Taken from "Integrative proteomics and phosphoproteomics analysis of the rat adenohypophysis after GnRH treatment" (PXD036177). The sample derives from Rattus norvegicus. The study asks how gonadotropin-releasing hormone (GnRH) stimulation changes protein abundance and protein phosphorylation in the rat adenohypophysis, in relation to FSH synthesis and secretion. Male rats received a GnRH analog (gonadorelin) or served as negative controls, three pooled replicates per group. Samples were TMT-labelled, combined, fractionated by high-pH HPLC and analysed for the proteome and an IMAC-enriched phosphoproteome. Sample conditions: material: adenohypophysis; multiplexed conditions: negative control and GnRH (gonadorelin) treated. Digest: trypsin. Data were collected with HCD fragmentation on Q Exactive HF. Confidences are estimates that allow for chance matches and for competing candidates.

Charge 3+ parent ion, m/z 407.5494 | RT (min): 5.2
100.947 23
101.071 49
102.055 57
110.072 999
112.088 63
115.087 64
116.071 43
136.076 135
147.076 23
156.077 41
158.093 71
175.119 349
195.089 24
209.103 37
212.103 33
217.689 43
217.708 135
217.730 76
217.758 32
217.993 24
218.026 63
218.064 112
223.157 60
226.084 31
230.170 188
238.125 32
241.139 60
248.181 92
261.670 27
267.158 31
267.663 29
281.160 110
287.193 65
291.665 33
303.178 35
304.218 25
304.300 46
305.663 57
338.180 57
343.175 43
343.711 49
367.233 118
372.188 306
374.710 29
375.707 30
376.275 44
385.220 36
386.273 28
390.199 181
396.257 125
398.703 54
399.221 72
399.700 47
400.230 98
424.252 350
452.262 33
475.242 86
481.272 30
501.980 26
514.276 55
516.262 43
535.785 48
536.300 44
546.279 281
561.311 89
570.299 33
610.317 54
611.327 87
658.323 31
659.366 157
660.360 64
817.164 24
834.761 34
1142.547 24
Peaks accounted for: immonium Q (101.071), immonium E (102.055), immonium H (110.072), immonium R-NH3 (112.088), y1-NH3 (158.093), y1 (175.119), whole tag (230.170), b2^2 (241.139), y2 (303.178), b3^2 (305.663), b1 (367.233), y3 (400.230), b2 (481.272), y4 (514.276), b3 (610.317), y5 (611.327)
Candidate: (tmt)-HNEPNPQR (near certain, 99%)
Calculated monoisotopic mass: 1219.6261 Da; Share of listed intensity explained: 37%; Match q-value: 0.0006; Source protein: Beta-1,4-galactosyltransferase (B4galt2, A0ABK0LW81); Location: 343-350; Observed mass: 1219.626 Da